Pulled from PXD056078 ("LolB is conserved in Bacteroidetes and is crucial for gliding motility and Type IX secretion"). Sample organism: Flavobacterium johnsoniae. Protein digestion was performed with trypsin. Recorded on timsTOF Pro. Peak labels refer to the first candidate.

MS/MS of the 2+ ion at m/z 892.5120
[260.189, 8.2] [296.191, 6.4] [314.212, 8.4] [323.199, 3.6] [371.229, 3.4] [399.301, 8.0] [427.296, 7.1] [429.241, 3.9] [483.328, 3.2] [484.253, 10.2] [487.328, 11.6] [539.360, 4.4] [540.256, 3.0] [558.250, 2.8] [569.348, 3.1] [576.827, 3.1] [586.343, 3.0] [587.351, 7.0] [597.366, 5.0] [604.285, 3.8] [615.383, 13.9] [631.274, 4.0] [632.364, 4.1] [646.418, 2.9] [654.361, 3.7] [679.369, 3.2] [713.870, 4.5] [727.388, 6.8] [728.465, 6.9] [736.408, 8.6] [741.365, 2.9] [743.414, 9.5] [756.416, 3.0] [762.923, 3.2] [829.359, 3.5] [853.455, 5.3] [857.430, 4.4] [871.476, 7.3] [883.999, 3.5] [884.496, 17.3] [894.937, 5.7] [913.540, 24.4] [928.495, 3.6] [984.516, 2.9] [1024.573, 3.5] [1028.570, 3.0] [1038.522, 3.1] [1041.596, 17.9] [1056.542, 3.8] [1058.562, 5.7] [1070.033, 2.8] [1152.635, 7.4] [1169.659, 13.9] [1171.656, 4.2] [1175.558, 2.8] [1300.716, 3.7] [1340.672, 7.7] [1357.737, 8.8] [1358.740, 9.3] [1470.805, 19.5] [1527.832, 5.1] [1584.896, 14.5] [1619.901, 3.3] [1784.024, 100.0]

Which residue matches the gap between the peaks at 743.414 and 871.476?
The spacing comes out at 128.062. That corresponds to glutamine (Q), residue mass 128.059.

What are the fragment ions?
487.328 y(4)
615.383 y(5) +Q
728.465 y(6) +I
913.540 y(8) +GQ
1041.596 y(9) +Q
1169.659 y(10) +Q
1300.716 y(11) +M
1357.737 y(12) +G
679.369 y(12)++
1470.805 y(13) +L
314.212 b(3) +LSL
427.296 b(4) +L
743.414 b(7) +GMQ
871.476 b(8) +Q
928.495 b(9) +G
1056.542 b(10) +Q
1024.573 y(9)-NH3
1152.635 y(10)-NH3
576.827 y(10)-NH3++
727.388 y(13)-NH3++
296.191 b(3)-H2O
853.455 b(8)-H2O
1038.522 b(10)-H2O
1619.901 b(15)-H2O
399.301 a(4)
883.999 p-NH3++
1784.024 p
371.229 internal-SLLG
1358.740 y(12) isotope

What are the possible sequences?
LSLLGMQQGQIQQVLK (near certain)

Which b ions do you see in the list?
b3, b4, b7, b8, b9 and b10.

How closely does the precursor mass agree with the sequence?
Expected m/z 892.5086; deviation +3.8 ppm.